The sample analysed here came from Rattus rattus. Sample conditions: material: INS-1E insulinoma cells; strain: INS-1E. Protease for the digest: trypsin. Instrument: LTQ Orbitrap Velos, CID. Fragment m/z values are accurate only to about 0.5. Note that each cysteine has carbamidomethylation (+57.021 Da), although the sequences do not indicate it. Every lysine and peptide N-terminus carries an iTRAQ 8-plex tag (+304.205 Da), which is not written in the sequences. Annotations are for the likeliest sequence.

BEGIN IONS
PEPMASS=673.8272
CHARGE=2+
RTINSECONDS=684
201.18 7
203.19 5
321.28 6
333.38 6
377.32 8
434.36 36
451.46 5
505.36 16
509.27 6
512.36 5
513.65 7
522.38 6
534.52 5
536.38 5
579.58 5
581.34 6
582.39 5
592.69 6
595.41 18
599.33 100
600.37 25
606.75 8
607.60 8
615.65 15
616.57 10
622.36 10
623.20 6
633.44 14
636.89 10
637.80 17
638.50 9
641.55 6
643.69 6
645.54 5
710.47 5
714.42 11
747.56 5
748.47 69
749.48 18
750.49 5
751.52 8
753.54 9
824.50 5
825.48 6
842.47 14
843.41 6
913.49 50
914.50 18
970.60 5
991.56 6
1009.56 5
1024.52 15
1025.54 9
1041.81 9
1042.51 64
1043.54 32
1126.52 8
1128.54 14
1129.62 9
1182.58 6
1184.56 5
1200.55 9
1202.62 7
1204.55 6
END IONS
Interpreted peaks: 321.28 y2-NH3, 434.36 b1, 505.36 b2, 512.36 y4, 581.34 y5-H2O, 599.33 y5, 600.37 y5 isotope, 633.44 b3, 714.42 y6, 748.47 b4, 749.48 b4 isotope, 824.50 y7-H2O, 825.48 y7-NH3, 842.47 y7, 843.41 y7 isotope, 913.49 y8, 914.50 y8 isotope, 991.56 b7-H2O, 1009.56 b7
Peptide: EAQDSSSYR 0.99
Mods: only the fixed ones
Elemental formula: C48[13C]7H87N16[15N]O22
Error: -1.4 ppm
Bond coverage: 6 of 8
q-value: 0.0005
Source protein: LIM and SH3 domain protein 1 (Lasp1, Q99MZ8)
Residues: 145-153